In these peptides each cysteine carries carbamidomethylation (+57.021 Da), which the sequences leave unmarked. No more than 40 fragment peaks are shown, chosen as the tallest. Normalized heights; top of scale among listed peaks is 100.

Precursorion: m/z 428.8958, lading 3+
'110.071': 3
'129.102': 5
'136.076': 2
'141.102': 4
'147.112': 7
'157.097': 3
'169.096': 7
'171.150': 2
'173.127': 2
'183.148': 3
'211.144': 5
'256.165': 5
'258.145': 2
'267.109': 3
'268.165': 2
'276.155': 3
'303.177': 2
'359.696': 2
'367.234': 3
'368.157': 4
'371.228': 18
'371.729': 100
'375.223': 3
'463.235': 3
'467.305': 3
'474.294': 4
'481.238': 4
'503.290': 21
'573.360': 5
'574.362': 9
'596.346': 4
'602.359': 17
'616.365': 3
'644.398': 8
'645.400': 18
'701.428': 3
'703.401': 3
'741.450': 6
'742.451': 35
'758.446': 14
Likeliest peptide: HETLTSLNLEK
Match probability: 99%
Not ruled out: nothing close
Theoretical neutral mass: 1283.6721 Da
Mass error: -5.1 ppm
Intensity explained: 23%
Backbone bonds with an ion: 8 of 10
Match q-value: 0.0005
Protein's organism: Homo sapiens
Observed mass: 1283.666 Da
Order not shown by the fragments: H1-E2, N8-L9
Marked peaks:
immonium H	110.071
y_1-H2O	129.102
y_1	147.112
y_2-H2O	258.145
b_2	267.109
y_2	276.155
b_3	368.157
y_3-H2O	371.228
b_4-H2O	463.235
b_4	481.238
y_4	503.290
y_5	616.365
y_6	703.401
Likely also present: IPAVVVEK (2+), giving b_2 211.144, y_3 375.223, y_4 474.294, y_5 573.360, y_6 644.398, y_7 741.450

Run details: organism=Homo sapiens. Sample details: material: colon biopsy tissue; clinical group: severe ulcerative colitis; treatment: none (no infliximab history). The enzyme used for digestion was trypsin. The mass spectrometer used was Orbitrap Exploris 480, with HCD as the fragmentation method.